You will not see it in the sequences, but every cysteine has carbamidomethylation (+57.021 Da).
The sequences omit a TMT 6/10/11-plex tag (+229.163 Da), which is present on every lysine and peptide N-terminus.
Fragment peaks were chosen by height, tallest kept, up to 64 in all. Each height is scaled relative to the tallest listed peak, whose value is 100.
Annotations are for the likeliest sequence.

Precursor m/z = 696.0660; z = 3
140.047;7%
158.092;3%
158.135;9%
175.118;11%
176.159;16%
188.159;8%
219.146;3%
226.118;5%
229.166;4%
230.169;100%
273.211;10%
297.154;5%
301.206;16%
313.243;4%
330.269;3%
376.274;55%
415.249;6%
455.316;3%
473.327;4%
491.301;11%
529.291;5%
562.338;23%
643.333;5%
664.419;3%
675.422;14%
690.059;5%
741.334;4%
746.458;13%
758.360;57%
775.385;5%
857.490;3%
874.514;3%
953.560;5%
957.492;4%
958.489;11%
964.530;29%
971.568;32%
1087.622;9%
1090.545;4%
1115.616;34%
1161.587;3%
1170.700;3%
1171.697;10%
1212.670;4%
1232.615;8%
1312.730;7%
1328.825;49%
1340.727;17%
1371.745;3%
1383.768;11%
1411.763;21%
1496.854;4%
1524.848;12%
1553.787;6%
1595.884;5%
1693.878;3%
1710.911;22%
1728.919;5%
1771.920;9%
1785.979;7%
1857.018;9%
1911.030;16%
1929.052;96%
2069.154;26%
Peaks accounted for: 226.118 [internal PQ]; 230.169 [cleaved tag]; 273.211 [a1]; 297.154 [internal PQA]; 301.206 [b1]; 376.274 [y1]; 415.249 [b2]; 455.316 [internal KP]; 491.301 [y2]; 529.291 [b3]; 562.338 [y3]; 643.333 [b4]; 675.422 [y4]; 690.059 [precursor-H2O 3+]; 741.334 [b5-NH3]; 746.458 [y5]; 758.360 [b5]; 857.490 [y6-NH3]; 874.514 [y6]; 953.560 [y7-H2O]; 971.568 [y7]; 1087.622 [a6]; 1115.616 [b6]; 1212.670 [b7]; 1312.730 [a8]; 1328.825 [y8]; 1340.727 [b8]; 1383.768 [a9]; 1411.763 [b9]; 1496.854 [a10]; 1524.848 [b10]; 1595.884 [b11]; 1693.878 [b12-NH3]; 1710.911 [b12]; 1785.979 [y12]
Candidate: ANNNDKPQAIADK - secure
Chemical formula: C81[13C]12H155N22[15N]3O28
Monoisotopic mass: 2085.1787 Da
Precursor mass error: -1.2 ppm
Explained intensity: 65%
Cleavages seen: 12 of 12
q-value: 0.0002
Protein: VWFA domain-containing protein (NEMVEDRAFT_v1g207953, A7S7E3)
Order not fixed by the main ion series: none

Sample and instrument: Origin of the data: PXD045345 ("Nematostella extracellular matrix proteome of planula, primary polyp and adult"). The biological source of the sample is Nematostella vectensis. The proteins were cleaved with trypsin. Instrument for these spectra: Q Exactive.